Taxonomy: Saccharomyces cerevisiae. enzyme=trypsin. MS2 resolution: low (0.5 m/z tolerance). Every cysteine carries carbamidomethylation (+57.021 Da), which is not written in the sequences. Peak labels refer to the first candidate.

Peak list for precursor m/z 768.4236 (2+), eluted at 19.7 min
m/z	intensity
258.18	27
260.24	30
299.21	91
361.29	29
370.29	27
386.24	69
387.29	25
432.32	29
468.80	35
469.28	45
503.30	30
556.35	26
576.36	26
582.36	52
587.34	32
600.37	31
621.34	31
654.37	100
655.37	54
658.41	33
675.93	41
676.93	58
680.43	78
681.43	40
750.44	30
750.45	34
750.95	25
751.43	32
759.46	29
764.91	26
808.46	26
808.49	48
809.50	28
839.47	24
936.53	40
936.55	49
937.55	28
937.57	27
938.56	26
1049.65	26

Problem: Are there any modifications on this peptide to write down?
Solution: No reportable modification.

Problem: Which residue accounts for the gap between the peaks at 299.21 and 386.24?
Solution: The distance between the peaks is 87.03, which fits the residue mass of serine (S), 87.03.

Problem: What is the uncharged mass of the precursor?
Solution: Result 1534.833 Da; calc: (m/z − 1.00728) × 2.

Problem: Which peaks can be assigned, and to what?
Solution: 260.24: y2 +LK; 361.29: y3 +T; 432.32: y4 +A; 680.43: y6 +FT; 808.49: y7 +Q; 936.55: y8 +Q; 468.80: y8^2+; 1049.65: y9 +L; 675.93: y12^2+ +IST; 299.21: b3 +GQI; 386.24: b4 +S; 600.37: b6 +TL; 582.36: b6-H2O; 839.47: b8-NH3; 759.46: precursor-H2O^2+; 387.29: b4 M+1; 681.43: y6 M+1; 809.50: y7 M+1; 937.55: y8 M+1

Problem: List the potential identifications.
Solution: GQISTLQQFTATLK
Confidence: 99%

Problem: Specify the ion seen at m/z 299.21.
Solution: Ion b3 is the peak at m/z 299.21: the first 3 residues (GQI), charge 1+.

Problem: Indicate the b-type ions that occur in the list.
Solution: b3, b4 and b6.

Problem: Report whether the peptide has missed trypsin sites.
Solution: Zero.

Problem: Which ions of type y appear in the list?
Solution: y2, y3, y4, y6, y7, y8, y9 and y12.